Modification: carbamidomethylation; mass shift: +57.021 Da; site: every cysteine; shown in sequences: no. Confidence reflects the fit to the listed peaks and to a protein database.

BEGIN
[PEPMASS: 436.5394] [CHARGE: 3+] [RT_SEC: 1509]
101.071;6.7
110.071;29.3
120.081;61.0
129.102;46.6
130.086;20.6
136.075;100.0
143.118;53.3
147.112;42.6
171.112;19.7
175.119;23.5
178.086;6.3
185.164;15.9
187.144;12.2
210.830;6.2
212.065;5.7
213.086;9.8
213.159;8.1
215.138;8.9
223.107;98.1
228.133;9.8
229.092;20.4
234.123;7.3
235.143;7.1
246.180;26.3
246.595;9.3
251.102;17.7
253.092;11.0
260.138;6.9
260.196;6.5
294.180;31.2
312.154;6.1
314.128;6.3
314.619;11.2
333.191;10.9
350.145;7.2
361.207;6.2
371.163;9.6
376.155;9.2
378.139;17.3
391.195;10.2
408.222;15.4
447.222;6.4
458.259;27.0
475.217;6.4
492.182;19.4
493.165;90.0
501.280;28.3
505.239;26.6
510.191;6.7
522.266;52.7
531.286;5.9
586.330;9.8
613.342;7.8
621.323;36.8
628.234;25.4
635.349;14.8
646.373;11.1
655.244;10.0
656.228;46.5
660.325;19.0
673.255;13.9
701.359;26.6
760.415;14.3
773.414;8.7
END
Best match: QEHDYINNFK (99%)
Modifications: none; Theoretical neutral mass: 1306.5942 Da; Mass error: +1.6 ppm; Bond coverage: 6 of 9; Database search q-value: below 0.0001; Neutral mass: 1306.596 Da
Peak assignments: 147.112 -> y1, 294.180 -> y2, 408.222 -> y3, 522.266 -> y4, 635.349 -> y5, 510.191 -> b4, 673.255 -> b5, 129.102 -> y1-H2O, 130.086 -> y1-NH3, 391.195 -> y3-NH3, 505.239 -> y4-NH3, 378.139 -> b3-NH3, 492.182 -> b4-H2O, 493.165 -> b4-NH3, 246.595 -> b4-H2O(2+), 655.244 -> b5-H2O, 656.228 -> b5-NH3, 101.071 -> a1, 228.133 -> internal-IN, 229.092 -> internal-NN, 253.092 -> internal-HD, 110.071 -> H immonium, 120.081 -> F immonium, 136.075 -> Y immonium

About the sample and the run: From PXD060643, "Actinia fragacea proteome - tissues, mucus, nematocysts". The sample comes from Actinia fragacea. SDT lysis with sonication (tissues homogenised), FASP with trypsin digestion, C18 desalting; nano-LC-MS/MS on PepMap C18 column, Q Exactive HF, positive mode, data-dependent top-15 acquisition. Conditions of this sample: material: nematocysts; extract: SDT buffer protein extract, trypsin digest. enzyme=trypsin. The peptides were measured on Q Exactive HF.